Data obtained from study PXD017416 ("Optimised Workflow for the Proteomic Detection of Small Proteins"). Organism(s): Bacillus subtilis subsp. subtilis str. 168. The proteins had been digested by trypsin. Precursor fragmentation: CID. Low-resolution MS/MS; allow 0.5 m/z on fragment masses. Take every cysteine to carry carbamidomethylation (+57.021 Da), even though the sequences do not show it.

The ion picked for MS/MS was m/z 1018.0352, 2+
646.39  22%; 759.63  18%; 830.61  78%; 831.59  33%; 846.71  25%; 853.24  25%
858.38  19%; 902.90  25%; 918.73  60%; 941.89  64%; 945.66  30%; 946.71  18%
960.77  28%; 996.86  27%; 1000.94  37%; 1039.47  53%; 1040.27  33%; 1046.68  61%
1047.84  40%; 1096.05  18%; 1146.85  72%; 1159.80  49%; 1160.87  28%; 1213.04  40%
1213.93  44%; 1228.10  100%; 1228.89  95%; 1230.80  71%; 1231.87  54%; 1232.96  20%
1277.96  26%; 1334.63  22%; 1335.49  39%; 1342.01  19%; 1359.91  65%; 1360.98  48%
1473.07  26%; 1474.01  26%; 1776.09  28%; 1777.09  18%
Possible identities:
1. AQMTMIQ(deam)AITDALRTELK | 95%
Modifications: deamidation on Q7
Molecular formula: C86H151N23O29S2
Calculated mass: 2034.0489 Da
Precursor error: +3.4 ppm
Bond coverage: 12 of 17
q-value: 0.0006
Species: Bacillus subtilis
Precursor neutral mass: 2034.056 Da
What each peak is:
y5	646.39
y6	759.63
y7	830.61
y8	945.66
y9	1046.68
y10	1159.80
y11	1230.80
y12	1359.91
y13	1473.07
y15 2+	853.24
y16 2+	918.73
b16	1776.09
b8-H2O	858.38
y7 isotope	831.59
y8 isotope	946.71
y9 isotope	1047.84
y10 isotope	1160.87
y11 isotope	1231.87
y12 isotope	1360.98
y13 isotope	1474.01
b16 isotope	1777.09